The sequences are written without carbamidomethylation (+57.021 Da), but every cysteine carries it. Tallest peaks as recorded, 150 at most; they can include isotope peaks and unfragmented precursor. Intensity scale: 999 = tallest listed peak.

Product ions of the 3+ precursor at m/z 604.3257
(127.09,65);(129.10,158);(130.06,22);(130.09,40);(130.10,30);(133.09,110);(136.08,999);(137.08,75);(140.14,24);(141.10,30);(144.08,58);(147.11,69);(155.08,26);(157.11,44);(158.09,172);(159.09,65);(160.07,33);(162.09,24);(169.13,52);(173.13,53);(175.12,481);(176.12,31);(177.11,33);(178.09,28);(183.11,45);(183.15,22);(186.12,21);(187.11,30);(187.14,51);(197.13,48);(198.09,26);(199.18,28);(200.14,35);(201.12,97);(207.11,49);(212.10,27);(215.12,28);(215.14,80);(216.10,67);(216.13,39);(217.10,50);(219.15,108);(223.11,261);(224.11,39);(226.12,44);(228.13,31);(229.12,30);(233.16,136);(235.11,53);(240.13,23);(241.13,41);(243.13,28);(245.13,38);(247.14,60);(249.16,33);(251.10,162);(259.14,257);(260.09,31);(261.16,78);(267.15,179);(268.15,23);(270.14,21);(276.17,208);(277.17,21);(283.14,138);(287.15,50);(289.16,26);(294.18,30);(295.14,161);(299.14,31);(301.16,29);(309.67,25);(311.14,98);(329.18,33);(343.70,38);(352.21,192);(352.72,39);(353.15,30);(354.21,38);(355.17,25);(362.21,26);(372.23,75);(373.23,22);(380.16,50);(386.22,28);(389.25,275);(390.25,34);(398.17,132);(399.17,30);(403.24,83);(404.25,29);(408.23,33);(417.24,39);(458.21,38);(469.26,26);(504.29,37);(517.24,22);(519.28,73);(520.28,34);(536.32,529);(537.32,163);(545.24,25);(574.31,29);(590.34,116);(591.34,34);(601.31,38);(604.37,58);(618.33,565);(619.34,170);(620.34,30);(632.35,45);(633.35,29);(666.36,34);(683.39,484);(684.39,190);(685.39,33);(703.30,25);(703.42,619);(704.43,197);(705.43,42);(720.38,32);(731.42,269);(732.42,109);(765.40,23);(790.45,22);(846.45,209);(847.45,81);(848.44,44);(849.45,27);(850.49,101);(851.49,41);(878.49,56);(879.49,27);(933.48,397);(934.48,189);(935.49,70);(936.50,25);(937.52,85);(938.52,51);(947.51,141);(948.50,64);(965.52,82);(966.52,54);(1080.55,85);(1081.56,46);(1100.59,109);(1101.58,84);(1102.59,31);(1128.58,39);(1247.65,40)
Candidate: VFRTNIFSYFFLTR (0.99)
PTMs: none
Chemical formula: C89H127N21O20
Precursor neutral mass: 1809.955 Da
Order taken from the database: V1-F2
Peak annotations:
ion	m/z
y1	175.12
y2	276.17
y3	389.25
y4	536.32
y5	683.39
y6	846.45
y7	933.48
y8	1080.55
b2	247.14
b3	403.24
b4	504.29
b5	618.33
b5++	309.67
b6	731.42
b7	878.49
b8	965.52
b9	1128.58
y1-H2O	157.11
y1-NH3	158.09
y2-NH3	259.14
y3-H2O++	186.12
y5-NH3	666.36
b3-NH3	386.22
b5-NH3	601.31
b5-NH3++	301.16
b8-H2O	947.51
a2	219.15
a5	590.34
a6	703.42
a7	850.49
a8	937.52
a9	1100.59
internal LT-CO	187.14
internal LT-H2O	197.13
internal TN-H2O	198.09
internal NI-CO	200.14
internal FS-CO	207.11
internal LT	215.14
internal TN	216.10
internal FS-H2O	217.10
internal SY-CO	223.11
internal NI	228.13
internal IF-CO	233.16
internal FS	235.11
internal SY	251.10
internal IF	261.16
internal FF-CO	267.15
internal YF-CO	283.14
internal FF	295.14
internal YF	311.14
internal FLT	362.21
internal FSY-H2O	380.16
internal FSY	398.17
internal FFL	408.23
internal YFF	458.21
internal FSYF	545.24
imm. Y	136.08
imm. Y iso1	137.08
y1 iso1	176.12
internal SY-CO iso1	224.11
internal FF-CO iso1	268.15
y2 iso1	277.17
y3 iso1	390.25
internal FSY iso1	399.17
b3 iso1	404.25
y4 iso1	537.32
a5 iso1	591.34
b5 iso1	619.34
b5 iso2	620.34
y5 iso1	684.39
y5 iso2	685.39
a6 iso1	704.43
a6 iso2	705.43
b6 iso1	732.42
y6 iso1	847.45
a7 iso1	851.49
b7 iso1	879.49
y7 iso1	934.48
y7 iso2	935.49
y7 iso3	936.50
a8 iso1	938.52
b8-H2O iso1	948.50
b8 iso1	966.52
y8 iso1	1081.56
a9 iso1	1101.58
a9 iso2	1102.59

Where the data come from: Digestion was done with trypsin. Fragmented using HCD.